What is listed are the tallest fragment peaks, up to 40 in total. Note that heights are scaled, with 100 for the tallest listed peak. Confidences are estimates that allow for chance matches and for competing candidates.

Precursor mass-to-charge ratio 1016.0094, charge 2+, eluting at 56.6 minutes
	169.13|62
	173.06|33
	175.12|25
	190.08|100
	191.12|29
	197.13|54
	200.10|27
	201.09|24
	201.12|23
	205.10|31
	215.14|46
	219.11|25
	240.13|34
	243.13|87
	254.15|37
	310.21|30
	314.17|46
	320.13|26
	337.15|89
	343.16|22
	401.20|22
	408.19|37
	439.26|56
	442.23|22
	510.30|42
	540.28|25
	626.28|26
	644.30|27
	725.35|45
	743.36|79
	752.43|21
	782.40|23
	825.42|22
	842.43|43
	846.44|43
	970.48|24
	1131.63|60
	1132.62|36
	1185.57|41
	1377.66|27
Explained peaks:
190.08 → y2
337.15 → y3
408.19 → y4
846.44 → y8
401.20 → b4
644.30 → b6
743.36 → b7
842.43 → b8
970.48 → b9
1185.57 → b11
173.06 → y2-17
320.13 → y3-17
254.15 → b3-18
626.28 → b6-18
725.35 → b7-18
169.13 → internal PV-28
191.12 → internal AF-28
197.13 → internal PV
201.09 → internal EA
205.10 → internal FG
215.14 → internal TL
219.11 → internal AF
243.13 → internal LE
310.21 → internal PVL
314.17 → internal LEA
343.16 → internal DQV
439.26 → internal PVLE
442.23 → internal DQVV
510.30 → internal PVLEA
Possible peptides: {"GTLEDQVVQTNPVLEAFGN": "confident, 99%"}
PTMs: none
Elemental formula: C88H139N23O32
Precursor mass error: +4.2 ppm
Specificity: one end was not made by the enzyme
Order not fixed by the main ion series: G1-E4, D5-Q6, T10-N11, P12-E15, G18-N19

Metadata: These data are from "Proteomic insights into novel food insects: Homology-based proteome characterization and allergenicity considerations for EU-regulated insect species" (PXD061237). Experimental condition: material: dried whole insect powder. The protease here was trypsin. Instrument for these spectra: Q Exactive HF.